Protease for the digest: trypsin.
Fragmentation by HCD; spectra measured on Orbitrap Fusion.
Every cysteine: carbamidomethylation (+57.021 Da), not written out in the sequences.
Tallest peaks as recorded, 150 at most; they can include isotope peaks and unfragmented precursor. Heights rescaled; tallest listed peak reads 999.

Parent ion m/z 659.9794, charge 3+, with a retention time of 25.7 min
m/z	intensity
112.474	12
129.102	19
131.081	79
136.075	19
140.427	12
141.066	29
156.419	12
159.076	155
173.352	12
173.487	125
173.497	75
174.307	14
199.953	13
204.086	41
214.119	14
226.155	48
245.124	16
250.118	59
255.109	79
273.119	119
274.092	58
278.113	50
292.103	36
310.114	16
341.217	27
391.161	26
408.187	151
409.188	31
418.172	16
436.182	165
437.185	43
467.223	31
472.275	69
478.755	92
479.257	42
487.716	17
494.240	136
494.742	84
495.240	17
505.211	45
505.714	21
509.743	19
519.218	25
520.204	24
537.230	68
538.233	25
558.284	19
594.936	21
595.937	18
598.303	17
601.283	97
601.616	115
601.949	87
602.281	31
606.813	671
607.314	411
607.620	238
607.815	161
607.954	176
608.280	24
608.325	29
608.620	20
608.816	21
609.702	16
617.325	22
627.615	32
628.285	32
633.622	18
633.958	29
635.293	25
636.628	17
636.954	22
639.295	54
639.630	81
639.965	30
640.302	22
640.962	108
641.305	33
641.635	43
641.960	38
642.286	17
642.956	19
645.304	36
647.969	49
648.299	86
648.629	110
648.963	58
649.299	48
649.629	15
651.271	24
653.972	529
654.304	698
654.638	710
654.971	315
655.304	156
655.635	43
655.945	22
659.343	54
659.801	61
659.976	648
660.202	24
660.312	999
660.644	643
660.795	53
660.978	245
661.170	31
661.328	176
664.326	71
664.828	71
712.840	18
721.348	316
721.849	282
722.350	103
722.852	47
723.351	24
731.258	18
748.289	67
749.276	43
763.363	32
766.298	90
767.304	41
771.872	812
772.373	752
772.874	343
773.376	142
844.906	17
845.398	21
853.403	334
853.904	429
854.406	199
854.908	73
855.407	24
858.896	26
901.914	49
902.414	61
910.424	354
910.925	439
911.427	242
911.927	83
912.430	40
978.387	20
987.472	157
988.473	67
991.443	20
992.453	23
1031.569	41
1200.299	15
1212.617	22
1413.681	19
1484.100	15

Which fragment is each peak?
y5	617.325
y9	987.472
y9++	494.240
y10++	558.284
y11	1212.617
y11++	606.813
y12++	664.326
y13++	721.348
y14++	771.872
y15++	853.403
y16++	910.424
b2	159.076
b3	273.119
b4	436.182
b5	537.230
b6	651.271
b7	766.298
b9	991.443
y11-NH3++	598.303
y13-NH3++	712.840
y14-NH3++	763.363
y16-NH3++	901.914
b2-H2O	141.066
b3-H2O	255.109
b4-H2O	418.172
b5-H2O	519.218
b5-NH3	520.204
b7-H2O	748.289
b7-NH3	749.276
b9-NH3++	487.716
a2	131.081
a3	245.124
a4	408.187
prec-H2O+++	653.972
prec-NH3+++	654.304
prec+++	659.976
int PK	226.155
int NY-CO	250.118
int NY	278.113
immonium Y	136.075
a4 M+1	409.188
b4 M+1	437.185
y9++ M+1	494.742
y9++ M+2	495.240
b5 M+1	538.233
y11++ M+1	607.314
y11++ M+2	607.815
prec-NH3+++ M+1	654.638
prec-NH3+++ M+2	654.971
prec-NH3+++ M+3	655.304
prec+++ M+1	660.312
prec+++ M+2	660.644
prec+++ M+3	660.978
y12++ M+1	664.828
y13++ M+1	721.849
y13++ M+2	722.350
y13++ M+3	722.852
b7 M+1	767.304
y14++ M+1	772.373
y14++ M+2	772.874
y14++ M+3	773.376
y15++ M+1	853.904
y15++ M+2	854.406
y15++ M+3	854.908
y16-NH3++ M+1	902.414
y16++ M+1	910.925
y16++ M+2	911.427
y16++ M+3	911.927
y9 M+1	988.473
b9 M+1	992.453

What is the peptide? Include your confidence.
GTNYTNDPKPGTDEALER (confidence 99%)

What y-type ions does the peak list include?
y5, y9, y10, y11, y12, y13, y14, y15 and y16.

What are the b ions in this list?
b2, b3, b4, b5, b6, b7 and b9.

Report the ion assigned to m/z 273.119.
m/z 273.119 is due to b3, that is, the first 3 residues (GTN), charge 1+.